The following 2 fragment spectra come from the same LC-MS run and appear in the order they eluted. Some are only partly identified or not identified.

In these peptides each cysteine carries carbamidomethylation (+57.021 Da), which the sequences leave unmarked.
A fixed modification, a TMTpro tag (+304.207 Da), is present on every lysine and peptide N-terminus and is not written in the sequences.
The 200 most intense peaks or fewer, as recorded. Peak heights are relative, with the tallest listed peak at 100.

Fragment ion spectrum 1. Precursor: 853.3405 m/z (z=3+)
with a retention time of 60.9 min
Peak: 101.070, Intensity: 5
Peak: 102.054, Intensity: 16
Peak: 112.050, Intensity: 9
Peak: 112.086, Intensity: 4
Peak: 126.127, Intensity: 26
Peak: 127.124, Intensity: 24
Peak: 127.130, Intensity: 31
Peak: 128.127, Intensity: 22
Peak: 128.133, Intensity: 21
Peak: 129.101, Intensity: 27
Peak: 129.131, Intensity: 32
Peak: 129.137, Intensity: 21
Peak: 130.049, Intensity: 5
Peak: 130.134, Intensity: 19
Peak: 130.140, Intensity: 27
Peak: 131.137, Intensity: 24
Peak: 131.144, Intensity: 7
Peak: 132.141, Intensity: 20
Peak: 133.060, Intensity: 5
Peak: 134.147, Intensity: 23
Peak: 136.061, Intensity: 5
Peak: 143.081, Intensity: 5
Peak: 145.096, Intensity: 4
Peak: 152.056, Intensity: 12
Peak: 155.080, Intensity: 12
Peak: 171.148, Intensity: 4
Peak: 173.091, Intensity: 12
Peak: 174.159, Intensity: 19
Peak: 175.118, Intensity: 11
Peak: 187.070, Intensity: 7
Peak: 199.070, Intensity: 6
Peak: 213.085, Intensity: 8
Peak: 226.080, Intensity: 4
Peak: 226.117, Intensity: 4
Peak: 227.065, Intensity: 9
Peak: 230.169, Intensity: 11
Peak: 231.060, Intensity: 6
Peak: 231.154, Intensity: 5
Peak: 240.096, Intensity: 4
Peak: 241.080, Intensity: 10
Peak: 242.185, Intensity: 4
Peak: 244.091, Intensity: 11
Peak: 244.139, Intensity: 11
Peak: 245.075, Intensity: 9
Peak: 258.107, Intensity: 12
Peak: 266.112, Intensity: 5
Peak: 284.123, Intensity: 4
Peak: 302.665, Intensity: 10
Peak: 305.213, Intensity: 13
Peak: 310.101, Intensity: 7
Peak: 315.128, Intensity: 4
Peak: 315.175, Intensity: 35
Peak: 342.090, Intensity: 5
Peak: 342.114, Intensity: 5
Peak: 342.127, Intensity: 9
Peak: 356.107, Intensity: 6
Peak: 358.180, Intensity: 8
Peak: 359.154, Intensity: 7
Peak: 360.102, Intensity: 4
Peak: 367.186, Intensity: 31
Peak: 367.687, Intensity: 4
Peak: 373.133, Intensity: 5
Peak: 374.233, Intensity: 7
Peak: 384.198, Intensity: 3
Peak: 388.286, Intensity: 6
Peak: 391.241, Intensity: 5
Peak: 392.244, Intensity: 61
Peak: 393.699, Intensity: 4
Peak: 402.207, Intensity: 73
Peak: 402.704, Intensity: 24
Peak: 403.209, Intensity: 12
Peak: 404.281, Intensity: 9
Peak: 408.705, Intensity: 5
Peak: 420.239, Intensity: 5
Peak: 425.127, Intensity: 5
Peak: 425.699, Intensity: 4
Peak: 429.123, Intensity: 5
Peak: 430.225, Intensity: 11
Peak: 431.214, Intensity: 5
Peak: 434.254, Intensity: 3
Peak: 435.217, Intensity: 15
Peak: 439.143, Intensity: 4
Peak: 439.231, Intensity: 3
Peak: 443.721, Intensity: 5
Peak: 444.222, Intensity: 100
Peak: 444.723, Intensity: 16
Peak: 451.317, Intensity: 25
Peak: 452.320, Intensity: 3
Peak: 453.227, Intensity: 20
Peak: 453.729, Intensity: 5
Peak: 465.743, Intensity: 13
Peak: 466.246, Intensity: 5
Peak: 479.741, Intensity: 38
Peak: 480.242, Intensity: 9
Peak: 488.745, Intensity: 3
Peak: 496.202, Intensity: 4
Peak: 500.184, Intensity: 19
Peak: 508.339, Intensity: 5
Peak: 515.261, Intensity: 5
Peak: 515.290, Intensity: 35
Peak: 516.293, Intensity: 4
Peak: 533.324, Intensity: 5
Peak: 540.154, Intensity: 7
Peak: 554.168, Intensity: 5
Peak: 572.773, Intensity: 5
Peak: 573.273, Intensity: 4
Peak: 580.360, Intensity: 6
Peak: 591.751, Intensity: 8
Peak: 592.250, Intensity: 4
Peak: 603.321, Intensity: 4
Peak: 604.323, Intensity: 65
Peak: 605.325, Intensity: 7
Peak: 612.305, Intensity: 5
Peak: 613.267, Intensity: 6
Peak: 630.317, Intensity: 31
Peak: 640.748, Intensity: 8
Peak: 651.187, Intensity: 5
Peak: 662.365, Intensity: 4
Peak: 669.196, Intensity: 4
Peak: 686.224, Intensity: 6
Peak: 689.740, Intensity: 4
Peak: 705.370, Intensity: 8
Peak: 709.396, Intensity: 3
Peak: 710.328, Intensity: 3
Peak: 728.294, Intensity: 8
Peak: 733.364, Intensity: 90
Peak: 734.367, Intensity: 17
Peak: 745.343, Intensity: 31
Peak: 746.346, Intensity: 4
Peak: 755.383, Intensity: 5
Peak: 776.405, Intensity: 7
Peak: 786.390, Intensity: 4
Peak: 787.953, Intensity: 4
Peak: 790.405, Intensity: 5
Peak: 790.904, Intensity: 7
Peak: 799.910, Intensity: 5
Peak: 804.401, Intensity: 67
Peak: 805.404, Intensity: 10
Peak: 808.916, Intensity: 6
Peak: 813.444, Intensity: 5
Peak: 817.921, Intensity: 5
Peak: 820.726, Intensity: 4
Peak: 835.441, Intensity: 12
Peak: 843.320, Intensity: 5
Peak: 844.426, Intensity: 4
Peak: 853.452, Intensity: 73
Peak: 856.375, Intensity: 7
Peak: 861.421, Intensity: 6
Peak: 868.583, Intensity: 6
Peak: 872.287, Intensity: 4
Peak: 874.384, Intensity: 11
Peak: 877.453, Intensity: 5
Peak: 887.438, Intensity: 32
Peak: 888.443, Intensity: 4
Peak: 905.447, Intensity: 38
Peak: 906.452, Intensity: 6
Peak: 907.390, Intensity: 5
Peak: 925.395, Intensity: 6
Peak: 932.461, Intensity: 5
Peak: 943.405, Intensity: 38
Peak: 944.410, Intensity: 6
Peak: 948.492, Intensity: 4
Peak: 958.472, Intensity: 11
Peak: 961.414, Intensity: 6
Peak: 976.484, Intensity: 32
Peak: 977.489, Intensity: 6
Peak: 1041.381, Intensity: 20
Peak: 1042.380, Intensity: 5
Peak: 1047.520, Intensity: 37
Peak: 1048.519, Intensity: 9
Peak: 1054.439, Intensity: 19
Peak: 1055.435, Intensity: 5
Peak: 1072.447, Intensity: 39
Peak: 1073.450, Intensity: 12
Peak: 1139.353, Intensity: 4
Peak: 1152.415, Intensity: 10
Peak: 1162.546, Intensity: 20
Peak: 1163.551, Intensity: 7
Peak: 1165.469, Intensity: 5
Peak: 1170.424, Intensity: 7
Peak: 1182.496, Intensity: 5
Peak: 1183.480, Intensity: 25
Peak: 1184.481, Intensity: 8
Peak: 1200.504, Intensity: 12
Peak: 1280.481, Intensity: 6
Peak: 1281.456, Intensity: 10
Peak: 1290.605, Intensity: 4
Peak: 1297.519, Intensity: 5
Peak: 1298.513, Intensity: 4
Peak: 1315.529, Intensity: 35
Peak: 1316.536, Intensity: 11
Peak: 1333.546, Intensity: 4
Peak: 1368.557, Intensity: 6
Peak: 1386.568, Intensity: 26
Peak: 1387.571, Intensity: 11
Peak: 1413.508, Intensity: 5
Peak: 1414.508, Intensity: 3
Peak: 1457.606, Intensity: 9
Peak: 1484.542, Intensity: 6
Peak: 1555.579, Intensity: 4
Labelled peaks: 175.118 y1 | 342.114 y2 | 500.184 y4 | 613.267 y5 | 728.294 y6 | 843.320 y7 | 1139.353 y9 | 392.244 b1 | 604.323 b3 | 733.364 b4 | 804.401 b5 | 905.447 b6 | 976.484 b7 | 1047.520 b8 | 1162.546 b9 | 1290.605 b10 | 244.139 y2-H3PO4 | 315.175 y3-H3PO4 | 402.207 y4-H3PO4 | 515.290 y5-H3PO4 | 630.317 y6-H3PO4 | 745.343 y7-H3PO4 | 874.384 y8-H3PO4 | 1041.381 y9-H3PO4 | 1170.424 y10-H3PO4 | 1413.508 y12-H3PO4 | 1484.542 y13-H3PO4 | 1555.579 y14-H3PO4 | 786.390 b5-H2O | 887.438 b6-H2O | 958.472 b7-H2O | 705.370 a4 | 776.405 a5 | 877.453 a6 | 948.492 a7 | 143.081 internal AA | 145.096 internal AT-CO | 155.080 internal AT-H2O | 173.091 internal AT | 187.070 internal AD | 213.085 internal PD | 227.065 internal DE-H2O | 231.060 internal DD | 240.096 internal QE-H2O | 244.091 internal DQ | 245.075 internal DE | 258.107 internal QE | 315.128 internal ADQ | 342.090 internal EDD-H2O | 342.127 internal PDE | 359.154 internal TAAD | 360.102 internal EDD | 373.133 internal DQE | 101.070 Q immonium | 102.054 E immonium | 112.086 R-NH3 immonium | 305.213 intact tag | 126.127 reporter | 127.124 reporter | 127.130 reporter | 128.127 reporter | 128.133 reporter | 129.131 reporter | 129.137 reporter | 130.134 reporter | 130.140 reporter | 131.137 reporter | 131.144 reporter | 132.141 reporter | 134.147 reporter | 403.209 y4-H3PO4 isotope | 516.293 y5-H3PO4 isotope | 605.325 b3 isotope | 734.367 b4 isotope | 746.346 y7-H3PO4 isotope | 805.404 b5 isotope | 888.443 b6-H2O isotope | 906.452 b6 isotope | 977.489 b7 isotope | 1042.380 y9-H3PO4 isotope | 1048.519 b8 isotope | 1163.551 b9 isotope | 1414.508 y12-H3PO4 isotope
Candidate peptides: {"SPDEATAADQES(ph)EDDLSAS(ph)R": 0.95}
PTMs: phosphorylation on S12 and phosphorylation on S19
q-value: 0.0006

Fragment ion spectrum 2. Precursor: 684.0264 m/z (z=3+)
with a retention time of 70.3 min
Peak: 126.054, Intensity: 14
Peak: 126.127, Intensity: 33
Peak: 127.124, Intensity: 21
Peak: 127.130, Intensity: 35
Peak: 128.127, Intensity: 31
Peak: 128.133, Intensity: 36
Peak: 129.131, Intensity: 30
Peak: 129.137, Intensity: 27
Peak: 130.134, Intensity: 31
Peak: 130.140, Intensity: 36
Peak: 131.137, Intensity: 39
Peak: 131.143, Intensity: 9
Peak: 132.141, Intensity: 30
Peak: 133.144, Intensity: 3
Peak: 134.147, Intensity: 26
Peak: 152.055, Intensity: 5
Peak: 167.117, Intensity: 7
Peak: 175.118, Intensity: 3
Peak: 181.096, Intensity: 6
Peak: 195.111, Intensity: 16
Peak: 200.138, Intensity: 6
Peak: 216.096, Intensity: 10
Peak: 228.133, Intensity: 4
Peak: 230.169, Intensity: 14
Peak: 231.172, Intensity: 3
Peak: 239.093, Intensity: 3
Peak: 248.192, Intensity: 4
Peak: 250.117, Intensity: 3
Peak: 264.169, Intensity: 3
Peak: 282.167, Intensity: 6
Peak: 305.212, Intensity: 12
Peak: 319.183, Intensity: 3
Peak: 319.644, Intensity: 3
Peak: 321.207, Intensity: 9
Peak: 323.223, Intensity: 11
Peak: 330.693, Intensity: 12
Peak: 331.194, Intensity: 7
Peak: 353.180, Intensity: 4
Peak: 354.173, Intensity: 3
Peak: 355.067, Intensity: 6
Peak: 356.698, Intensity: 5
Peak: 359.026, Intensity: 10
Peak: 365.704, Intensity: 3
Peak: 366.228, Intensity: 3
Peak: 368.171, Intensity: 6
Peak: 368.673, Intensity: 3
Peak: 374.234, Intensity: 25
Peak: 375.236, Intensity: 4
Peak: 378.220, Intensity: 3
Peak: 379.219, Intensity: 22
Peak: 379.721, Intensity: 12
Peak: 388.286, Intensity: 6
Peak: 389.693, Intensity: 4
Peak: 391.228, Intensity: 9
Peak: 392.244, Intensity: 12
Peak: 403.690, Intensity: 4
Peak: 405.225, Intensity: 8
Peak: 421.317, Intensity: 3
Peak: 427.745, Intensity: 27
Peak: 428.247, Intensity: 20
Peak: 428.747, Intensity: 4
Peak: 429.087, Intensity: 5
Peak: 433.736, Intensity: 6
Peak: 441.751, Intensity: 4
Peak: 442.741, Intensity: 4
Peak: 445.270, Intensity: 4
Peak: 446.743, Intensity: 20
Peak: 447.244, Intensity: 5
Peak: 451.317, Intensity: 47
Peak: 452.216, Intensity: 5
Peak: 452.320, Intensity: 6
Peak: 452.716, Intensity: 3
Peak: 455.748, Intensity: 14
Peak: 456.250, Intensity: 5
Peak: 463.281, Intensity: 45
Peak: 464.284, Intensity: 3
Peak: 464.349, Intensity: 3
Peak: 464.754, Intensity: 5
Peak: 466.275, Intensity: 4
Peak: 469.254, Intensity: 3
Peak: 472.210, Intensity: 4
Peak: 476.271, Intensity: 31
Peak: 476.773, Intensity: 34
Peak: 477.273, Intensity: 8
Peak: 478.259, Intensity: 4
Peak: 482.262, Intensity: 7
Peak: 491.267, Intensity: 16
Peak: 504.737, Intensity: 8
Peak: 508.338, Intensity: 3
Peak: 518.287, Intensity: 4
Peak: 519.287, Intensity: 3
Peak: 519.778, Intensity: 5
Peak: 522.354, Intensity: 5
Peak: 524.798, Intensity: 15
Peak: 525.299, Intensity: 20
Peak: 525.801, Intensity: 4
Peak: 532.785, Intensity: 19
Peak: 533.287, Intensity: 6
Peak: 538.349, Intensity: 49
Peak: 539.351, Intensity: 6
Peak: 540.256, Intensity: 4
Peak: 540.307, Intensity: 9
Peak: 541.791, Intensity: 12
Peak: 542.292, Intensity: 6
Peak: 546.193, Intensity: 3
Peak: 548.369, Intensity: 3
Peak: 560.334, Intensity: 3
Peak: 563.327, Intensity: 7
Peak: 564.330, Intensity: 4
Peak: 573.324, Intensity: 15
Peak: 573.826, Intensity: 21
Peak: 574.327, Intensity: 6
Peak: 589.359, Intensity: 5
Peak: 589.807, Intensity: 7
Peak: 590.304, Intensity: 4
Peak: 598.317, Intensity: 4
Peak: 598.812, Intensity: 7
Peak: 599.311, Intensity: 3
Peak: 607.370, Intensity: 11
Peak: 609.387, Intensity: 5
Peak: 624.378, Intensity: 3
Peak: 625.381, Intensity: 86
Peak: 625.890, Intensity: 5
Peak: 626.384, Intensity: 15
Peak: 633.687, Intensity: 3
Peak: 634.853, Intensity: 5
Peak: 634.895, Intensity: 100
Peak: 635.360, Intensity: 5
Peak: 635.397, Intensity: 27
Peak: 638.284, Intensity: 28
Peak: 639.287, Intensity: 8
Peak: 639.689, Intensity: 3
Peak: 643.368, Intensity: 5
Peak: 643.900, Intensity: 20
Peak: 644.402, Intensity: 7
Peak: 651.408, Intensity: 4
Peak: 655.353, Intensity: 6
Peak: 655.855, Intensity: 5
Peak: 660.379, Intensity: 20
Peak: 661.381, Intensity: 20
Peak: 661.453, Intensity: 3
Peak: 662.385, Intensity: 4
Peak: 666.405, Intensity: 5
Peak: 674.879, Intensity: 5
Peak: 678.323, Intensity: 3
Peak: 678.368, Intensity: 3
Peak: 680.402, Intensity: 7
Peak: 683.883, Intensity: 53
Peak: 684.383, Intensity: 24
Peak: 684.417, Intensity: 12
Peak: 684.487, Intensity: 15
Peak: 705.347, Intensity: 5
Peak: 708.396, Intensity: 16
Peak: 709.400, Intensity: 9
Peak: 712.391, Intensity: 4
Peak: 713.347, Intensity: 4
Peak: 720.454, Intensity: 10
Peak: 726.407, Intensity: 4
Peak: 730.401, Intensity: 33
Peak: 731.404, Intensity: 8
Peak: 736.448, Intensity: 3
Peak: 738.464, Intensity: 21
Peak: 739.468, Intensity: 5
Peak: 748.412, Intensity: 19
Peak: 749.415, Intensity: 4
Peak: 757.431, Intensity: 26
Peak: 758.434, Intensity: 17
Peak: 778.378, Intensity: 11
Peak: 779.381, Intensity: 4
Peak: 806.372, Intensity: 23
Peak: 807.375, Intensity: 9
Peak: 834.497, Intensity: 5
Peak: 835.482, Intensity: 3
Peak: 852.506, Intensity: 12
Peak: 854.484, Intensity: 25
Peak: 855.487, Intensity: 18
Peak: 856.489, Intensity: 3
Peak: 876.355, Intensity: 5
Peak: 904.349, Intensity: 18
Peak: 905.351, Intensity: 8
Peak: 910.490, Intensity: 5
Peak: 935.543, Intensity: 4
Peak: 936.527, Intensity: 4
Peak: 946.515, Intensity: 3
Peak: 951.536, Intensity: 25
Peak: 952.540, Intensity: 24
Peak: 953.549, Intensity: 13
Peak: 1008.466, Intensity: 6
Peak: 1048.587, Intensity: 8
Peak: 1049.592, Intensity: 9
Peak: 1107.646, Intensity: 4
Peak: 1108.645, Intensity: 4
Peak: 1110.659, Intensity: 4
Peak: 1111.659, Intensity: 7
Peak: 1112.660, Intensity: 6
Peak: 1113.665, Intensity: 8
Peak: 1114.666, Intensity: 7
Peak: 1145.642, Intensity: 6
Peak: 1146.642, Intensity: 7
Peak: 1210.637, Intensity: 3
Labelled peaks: 451.317 y1 | 538.349 y2 | 625.381 y3 | 738.464 y4 | 852.506 y5 | 563.327 y8++ | 392.244 b1 | 463.281 b2 | 560.334 b3 | 661.381 b4 | 607.370 y3-H2O | 720.454 y4-H2O | 834.497 y5-H2O | 835.482 y5-NH3 | 935.543 y6-H2O | 936.527 y6-NH3 | 445.270 b2-H2O | 643.368 b4-H2O | 730.401 b5-H3PO4 | 1008.466 b7-H2O | 598.317 internal PTATNI | 305.212 intact tag | 126.127 reporter | 127.124 reporter | 127.130 reporter | 128.127 reporter | 128.133 reporter | 129.131 reporter | 129.137 reporter | 130.134 reporter | 130.140 reporter | 131.137 reporter | 131.143 reporter | 132.141 reporter | 133.144 reporter | 134.147 reporter | 452.320 y1 isotope | 464.284 b2 isotope | 539.351 y2 isotope | 626.384 y3 isotope | 662.385 b4 isotope | 731.404 b5-H3PO4 isotope | 739.468 y4 isotope
Candidate peptides: {"SAPTS(ph)PTATNISSK": 0.60, "SAPTSPT(ph)ATNISSK": 0.40}
The peaks do not settle the modification site.

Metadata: Sample conditions: fraction: 1. Digest: trypsin. For these spectra the fragmentation method was HCD.